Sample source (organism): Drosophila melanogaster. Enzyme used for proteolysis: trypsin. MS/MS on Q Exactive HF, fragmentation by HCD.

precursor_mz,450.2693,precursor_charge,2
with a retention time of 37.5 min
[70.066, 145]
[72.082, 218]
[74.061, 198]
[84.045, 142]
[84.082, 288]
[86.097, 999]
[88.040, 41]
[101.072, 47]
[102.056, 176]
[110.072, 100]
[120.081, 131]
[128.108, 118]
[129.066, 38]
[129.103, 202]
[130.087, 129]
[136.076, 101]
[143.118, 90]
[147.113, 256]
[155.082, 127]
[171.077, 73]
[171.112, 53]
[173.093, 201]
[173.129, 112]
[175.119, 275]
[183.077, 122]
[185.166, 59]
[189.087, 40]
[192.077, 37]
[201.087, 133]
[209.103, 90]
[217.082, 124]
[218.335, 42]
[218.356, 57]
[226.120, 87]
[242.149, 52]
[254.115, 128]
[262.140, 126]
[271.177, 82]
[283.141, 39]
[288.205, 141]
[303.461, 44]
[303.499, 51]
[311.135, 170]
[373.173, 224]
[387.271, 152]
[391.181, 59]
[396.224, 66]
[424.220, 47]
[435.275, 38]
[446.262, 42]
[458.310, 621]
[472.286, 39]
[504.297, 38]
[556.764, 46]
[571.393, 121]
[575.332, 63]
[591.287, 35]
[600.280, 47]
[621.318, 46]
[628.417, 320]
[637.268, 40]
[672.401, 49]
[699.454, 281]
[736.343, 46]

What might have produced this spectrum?
EAAGLAVIR
Posterior probability: 99%

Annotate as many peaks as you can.
y1 at 175.12, y2 at 288.21, y3 at 387.27, y4 at 458.31, y5 at 571.39, y6 at 628.42, y7 at 699.45, b2 at 201.09, y2-NH3 at 271.18, b2-H2O at 183.08, b3-H2O at 254.12, b4-H2O at 311.14, b5-H2O at 424.22, a1 at 102.06, a2 at 173.09, AG-CO internal at 101.07, AG internal at 129.07, GL-CO internal at 143.12, GL internal at 171.11, AGL internal at 242.15, immonium V at 72.08, immonium E-H2O at 84.05, immonium L/I at 86.10

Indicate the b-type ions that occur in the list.
b2.

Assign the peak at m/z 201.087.
The annotation at m/z 201.087 is b2, which stands for the first 2 residues (EA), charge 1+.